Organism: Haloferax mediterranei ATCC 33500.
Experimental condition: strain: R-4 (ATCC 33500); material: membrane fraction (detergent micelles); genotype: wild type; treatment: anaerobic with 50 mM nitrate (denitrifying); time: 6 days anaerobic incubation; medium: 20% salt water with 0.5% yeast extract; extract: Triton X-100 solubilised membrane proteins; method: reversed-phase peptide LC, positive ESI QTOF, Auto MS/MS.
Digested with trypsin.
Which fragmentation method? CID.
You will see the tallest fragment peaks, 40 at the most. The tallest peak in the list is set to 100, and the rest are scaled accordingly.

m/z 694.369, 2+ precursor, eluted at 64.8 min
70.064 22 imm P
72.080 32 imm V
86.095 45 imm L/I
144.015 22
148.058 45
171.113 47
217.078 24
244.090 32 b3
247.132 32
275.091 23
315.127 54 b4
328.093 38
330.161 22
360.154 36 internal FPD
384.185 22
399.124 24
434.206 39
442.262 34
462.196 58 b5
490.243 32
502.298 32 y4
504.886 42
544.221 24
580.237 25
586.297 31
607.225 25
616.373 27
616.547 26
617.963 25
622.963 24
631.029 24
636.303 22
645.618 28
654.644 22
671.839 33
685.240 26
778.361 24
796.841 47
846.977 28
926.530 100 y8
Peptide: GADAFPDVIPK(+43.01)SK [0.25] or GADAFPDVIPKSK(+43.01) [0.10] or other [0.65]